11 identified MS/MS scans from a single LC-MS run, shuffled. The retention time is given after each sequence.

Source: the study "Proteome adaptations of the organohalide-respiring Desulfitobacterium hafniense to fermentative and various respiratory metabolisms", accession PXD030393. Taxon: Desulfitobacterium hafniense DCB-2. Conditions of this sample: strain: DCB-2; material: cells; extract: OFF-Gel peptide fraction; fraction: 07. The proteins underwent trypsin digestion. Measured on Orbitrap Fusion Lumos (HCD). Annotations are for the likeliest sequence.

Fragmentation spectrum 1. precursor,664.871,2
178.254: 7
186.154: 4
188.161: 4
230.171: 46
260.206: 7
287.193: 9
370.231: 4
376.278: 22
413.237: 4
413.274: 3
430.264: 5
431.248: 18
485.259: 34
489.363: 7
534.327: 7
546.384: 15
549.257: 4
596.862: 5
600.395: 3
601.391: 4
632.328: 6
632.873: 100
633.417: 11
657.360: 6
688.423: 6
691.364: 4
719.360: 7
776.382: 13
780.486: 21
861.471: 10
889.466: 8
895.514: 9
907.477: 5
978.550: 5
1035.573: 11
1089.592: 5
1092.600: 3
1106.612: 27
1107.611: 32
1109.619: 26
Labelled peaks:
- p-CH4SO^2, 632.873
- intact tag, 230.171
- b3-CH4SO, 485.259
- y1, 376.278
- y5, 780.486
- y3, 546.384
- b6-CH4SO, 776.382
- y4, 633.417
- b1, 287.193
- y6, 895.514
- b7-CH4SO, 889.466
- b5-CH4SO, 719.360
- y2, 489.363
- b4-CH4SO, 632.328
- y7-CH4SO, 978.550
- b3, 549.257
- b2-CH4SO, 370.231
Candidate peptides:
- (+229.16)-GM(+15.99)DFSGLK(+229.16): 99%
Retention time: 74.4 min

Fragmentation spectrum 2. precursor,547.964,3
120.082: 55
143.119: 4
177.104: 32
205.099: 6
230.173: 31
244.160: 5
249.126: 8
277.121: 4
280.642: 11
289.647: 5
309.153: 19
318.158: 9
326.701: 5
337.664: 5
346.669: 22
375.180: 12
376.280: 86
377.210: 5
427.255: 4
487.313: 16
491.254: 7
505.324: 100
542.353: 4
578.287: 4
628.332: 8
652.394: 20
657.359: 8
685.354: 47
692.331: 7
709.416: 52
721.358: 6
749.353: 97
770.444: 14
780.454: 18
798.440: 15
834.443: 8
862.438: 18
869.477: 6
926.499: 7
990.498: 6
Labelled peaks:
- y2, 505.324
- b6, 749.353
- y1, 376.280
- imm(F), 120.082
- y4, 709.416
- b6-CH4SO, 685.354
- internal-GF-CO, 177.104
- intact tag, 230.173
- y3, 652.394
- y5, 780.454
- b7, 862.438
- y2-H2O, 487.313
- b7-CH4SO, 798.440
- b5-CH4SO, 628.332
- a7, 834.443
- internal-FE-CO, 249.126
- b9-CH4SO, 926.499
- b5, 692.331
- b2, 491.254
- b8-CH4SO, 869.477
- b9, 990.498
- internal-GF, 205.099
- a6, 721.358
- b1, 377.210
- y2-H2O^2, 244.160
- y3^2, 326.701
- internal-FE, 277.121
- b3, 578.287
- b2-CH4SO, 427.255
Candidate peptides:
- (+229.16)-M(+15.99)NSGGGLAGFEK(+229.16): 99%
Retention time: 76.3 min

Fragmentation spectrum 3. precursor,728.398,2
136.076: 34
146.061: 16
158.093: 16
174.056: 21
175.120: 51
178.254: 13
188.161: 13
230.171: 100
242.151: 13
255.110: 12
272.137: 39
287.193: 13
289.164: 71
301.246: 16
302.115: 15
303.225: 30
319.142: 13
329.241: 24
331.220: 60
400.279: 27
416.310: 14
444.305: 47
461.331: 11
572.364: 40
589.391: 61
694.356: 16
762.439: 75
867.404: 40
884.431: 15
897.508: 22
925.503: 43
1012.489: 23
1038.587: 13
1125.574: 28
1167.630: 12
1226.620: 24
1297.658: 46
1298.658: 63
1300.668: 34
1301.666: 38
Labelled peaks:
- intact tag, 230.171
- b4, 762.439
- y2, 289.164
- b1, 331.220
- y1, 175.120
- b2, 444.305
- b5, 925.503
- y6-NH3, 867.404
- b3, 572.364
- y2-NH3, 272.137
- imm(Y), 136.076
- a1, 303.225
- y8, 1125.574
- y7, 1012.489
- a5, 897.508
- y1-NH3, 158.093
- y5, 694.356
- y6, 884.431
- a2, 416.310
- internal-IQ, 242.151
- b6, 1038.587
- internal-QW(+3.99), 319.142
- b7, 1167.630
Candidate peptides:
- (+229.16)-TIQW(+3.99)YLENR: 90%
Retention time: 91.1 min

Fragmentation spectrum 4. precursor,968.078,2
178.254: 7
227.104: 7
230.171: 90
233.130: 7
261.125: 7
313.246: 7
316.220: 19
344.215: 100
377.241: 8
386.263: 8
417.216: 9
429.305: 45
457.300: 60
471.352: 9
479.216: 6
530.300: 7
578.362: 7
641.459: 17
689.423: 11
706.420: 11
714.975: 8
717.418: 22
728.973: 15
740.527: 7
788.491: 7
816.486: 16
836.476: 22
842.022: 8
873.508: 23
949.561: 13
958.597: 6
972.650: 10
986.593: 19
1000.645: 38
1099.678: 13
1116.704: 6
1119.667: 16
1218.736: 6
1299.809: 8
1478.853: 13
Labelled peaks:
- b1, 344.215
- intact tag, 230.171
- b2, 457.300
- a2, 429.305
- b6, 873.508
- y5, 836.476
- b4, 717.418
- a1, 316.220
- b7, 986.593
- internal-GILK(+229.16), 641.459
- y8, 1119.667
- b5, 816.486
- b9^2, 728.973
- y6, 949.561
- y11, 1478.853
- b8, 1099.678
- a4, 689.423
- internal-LK(+229.16), 471.352
- internal-PYVG, 417.216
- b11^2, 842.022
- internal-PY-CO, 233.130
- internal-PY, 261.125
- a5, 788.491
- internal-PE, 227.104
- internal-PYVGI, 530.300
- a7, 958.597
- y9, 1218.736
- y4, 479.216
Candidate peptides:
- (+229.16)-NLPYVGILK(+229.16)PEAY: 99%
Retention time: 110.3 min

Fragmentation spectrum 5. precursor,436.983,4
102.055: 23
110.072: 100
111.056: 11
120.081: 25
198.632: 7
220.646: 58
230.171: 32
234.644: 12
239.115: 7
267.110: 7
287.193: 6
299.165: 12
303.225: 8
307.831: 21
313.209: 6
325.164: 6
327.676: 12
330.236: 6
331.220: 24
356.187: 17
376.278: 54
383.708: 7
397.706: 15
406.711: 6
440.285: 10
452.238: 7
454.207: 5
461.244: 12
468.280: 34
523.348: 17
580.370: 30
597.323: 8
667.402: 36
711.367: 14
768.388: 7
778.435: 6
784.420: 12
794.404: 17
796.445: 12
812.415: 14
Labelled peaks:
- imm(H), 110.072
- y1, 376.278
- y4, 667.402
- b2, 468.280
- intact tag, 230.171
- y3, 580.370
- imm(F), 120.081
- b1, 331.220
- imm(E), 102.055
- b5^2, 356.187
- b6-H2O, 794.404
- y2, 523.348
- b6-H2O^2, 397.706
- b6, 812.415
- b5, 711.367
- a6, 784.420
- b3^2, 299.165
- b4^2, 327.676
- b2^2, 234.644
- y5, 796.445
- a2, 440.285
- b3, 597.323
- a1, 303.225
- internal-HE, 267.110
- internal-TH, 239.115
- y5-H2O, 778.435
- b6^2, 406.711
Candidate peptides:
- (+229.16)-THEGGTHESGFK(+229.16): 99%
Retention time: 46.2 min

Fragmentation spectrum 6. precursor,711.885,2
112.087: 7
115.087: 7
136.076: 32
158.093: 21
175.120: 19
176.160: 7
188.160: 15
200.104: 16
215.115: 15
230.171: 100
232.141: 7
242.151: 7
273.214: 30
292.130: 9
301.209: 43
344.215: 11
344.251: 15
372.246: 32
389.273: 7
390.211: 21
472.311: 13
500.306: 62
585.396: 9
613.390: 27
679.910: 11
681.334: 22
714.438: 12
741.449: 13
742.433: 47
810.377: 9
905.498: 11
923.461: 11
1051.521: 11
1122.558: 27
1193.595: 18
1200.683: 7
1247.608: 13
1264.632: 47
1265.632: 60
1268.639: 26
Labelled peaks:
- intact tag, 230.171
- b3, 500.306
- b5, 742.433
- b1, 301.209
- b2, 372.246
- imm(Y), 136.076
- a1, 273.214
- y10, 1122.558
- b4, 613.390
- y6, 681.334
- y4, 390.211
- y1-NH3, 158.093
- y1, 175.120
- internal-AQ, 200.104
- a2, 344.251
- y2-NH3, 215.115
- a3, 472.311
- a5, 714.438
- y9, 1051.521
- y8, 923.461
- b6, 905.498
- internal-YQ, 292.130
- a4, 585.396
- y7, 810.377
- y2, 232.141
- internal-QL, 242.151
- imm(R-NH3), 112.087
Candidate peptides:
- (+229.16)-AAQLQ(+0.98)YQGTGR: 99%
Retention time: 60.1 min

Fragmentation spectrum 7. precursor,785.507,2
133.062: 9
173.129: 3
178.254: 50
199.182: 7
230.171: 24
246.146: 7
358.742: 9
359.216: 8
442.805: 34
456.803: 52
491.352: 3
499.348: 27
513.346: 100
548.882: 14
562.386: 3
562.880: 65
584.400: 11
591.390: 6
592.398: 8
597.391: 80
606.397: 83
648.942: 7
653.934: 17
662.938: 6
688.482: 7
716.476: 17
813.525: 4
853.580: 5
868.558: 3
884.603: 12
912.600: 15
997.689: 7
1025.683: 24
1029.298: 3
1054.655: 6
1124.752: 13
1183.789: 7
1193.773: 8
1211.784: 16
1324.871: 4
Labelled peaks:
- b5^2, 513.346
- b7^2, 606.397
- b7-H2O^2, 597.391
- b6^2, 562.880
- b5, 1025.683
- intact tag, 230.171
- b8-H2O^2, 653.934
- b2, 716.476
- b7, 1211.784
- b4, 912.600
- b6, 1124.752
- a4, 884.603
- y1, 133.062
- b7-H2O, 1193.773
- b1, 359.216
- a2, 688.482
- y2, 246.146
- a5, 997.689
- a7, 1183.789
- b8^2, 662.938
- b3, 813.525
- b8, 1324.871
Candidate peptides:
- (+229.16)-EK(+229.16)PVLVSLIN: 99%
Retention time: 102.2 min

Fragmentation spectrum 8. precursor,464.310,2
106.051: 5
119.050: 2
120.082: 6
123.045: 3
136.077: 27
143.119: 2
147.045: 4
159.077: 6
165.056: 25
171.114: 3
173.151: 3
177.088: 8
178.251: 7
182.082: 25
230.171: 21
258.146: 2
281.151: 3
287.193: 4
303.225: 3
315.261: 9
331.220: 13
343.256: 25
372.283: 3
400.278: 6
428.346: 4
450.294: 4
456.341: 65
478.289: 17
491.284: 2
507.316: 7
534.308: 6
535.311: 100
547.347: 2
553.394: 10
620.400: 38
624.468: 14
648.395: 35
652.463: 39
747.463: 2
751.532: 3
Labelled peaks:
- b2, 456.341
- b4, 652.463
- b1, 343.256
- intact tag, 230.171
- a4, 624.468
- b3, 553.394
- a1, 315.261
- y2, 177.088
- y2-H2O, 159.077
- y1, 106.051
- a2, 428.346
- b5, 751.532
- y3-H2O, 258.146
Candidate peptides:
- (+229.16)-IIPVVAS: 99%
Retention time: 103.5 min

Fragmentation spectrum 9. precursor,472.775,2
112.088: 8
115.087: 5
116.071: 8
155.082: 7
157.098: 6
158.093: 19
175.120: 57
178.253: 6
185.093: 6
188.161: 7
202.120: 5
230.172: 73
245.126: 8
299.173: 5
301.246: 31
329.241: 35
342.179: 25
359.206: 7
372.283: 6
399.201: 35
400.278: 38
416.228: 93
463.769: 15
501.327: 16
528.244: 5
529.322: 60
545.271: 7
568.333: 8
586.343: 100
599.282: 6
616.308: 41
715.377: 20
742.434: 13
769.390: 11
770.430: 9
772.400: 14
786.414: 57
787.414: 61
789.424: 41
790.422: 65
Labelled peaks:
- b4, 586.343
- y4, 416.228
- intact tag, 230.172
- b3, 529.322
- y1, 175.120
- y6, 616.308
- b2, 400.278
- b1, 329.241
- y4-NH3, 399.201
- a1, 301.246
- y3-NH3, 342.179
- y1-NH3, 158.093
- a3, 501.327
- p-H2O^2, 463.769
- a6, 742.434
- b6, 770.430
- y2-NH3, 245.126
- b4-H2O, 568.333
- imm(R-NH3), 112.088
- y5, 545.271
- y3, 359.206
- internal-GP, 155.082
- internal-PS, 185.093
- internal-PS-CO, 157.098
- y6-NH3, 599.282
- a2, 372.283
- y5-NH3, 528.244
Candidate peptides:
- (+229.16)-VAEGPSR: 98%
Retention time: 44.9 min

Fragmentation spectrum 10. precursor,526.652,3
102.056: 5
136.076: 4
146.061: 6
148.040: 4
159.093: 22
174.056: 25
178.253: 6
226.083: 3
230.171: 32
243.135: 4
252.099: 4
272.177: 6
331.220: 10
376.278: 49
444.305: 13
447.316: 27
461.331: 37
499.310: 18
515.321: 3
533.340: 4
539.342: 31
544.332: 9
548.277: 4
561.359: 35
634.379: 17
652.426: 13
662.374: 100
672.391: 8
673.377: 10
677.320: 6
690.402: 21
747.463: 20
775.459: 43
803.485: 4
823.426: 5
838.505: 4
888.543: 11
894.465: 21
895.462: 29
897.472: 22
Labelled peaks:
- b3, 662.374
- y1, 376.278
- b4, 775.459
- y3, 561.359
- intact tag, 230.171
- y2, 447.316
- imm(W), 159.093
- y4, 690.402
- a4, 747.463
- a3, 634.379
- b2, 444.305
- b5, 888.543
- y4-NH3, 673.377
- b1, 331.220
- y3-NH3, 544.332
- y4-H2O, 672.391
- imm(E), 102.056
- internal-LE, 243.135
- y5, 803.485
Candidate peptides:
- (+229.16)-TLW(+31.99)ILENAK(+229.16): 90%
Retention time: 100.9 min

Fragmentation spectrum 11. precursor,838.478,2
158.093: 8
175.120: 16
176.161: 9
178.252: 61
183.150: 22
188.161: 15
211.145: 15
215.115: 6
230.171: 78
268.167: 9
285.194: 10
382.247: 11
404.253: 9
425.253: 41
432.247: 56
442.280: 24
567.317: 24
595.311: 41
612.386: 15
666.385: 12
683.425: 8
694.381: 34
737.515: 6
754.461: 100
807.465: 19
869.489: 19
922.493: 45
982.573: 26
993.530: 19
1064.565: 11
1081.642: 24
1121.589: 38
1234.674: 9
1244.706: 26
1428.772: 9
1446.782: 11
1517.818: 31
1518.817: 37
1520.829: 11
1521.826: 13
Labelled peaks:
- y8, 754.461
- intact tag, 230.171
- b1, 432.247
- b5, 922.493
- b2, 595.311
- y4-NH3, 425.253
- b8, 1121.589
- b3, 694.381
- y10, 982.573
- y12, 1244.706
- a2, 567.317
- y11, 1081.642
- y4, 442.280
- internal-LP-CO, 183.150
- y9, 869.489
- b4, 807.465
- b6, 993.530
- y1, 175.120
- y6, 612.386
- internal-LP, 211.145
- a3, 666.385
- b7, 1064.565
- a1, 404.253
- b9, 1234.674
- internal-GLP, 268.167
- y1-NH3, 158.093
- y7, 683.425
- y2-NH3, 215.115
Candidate peptides:
- (+229.16)-W(+15.99)YVIDAAGLPLGR: 90%
Retention time: 107.2 min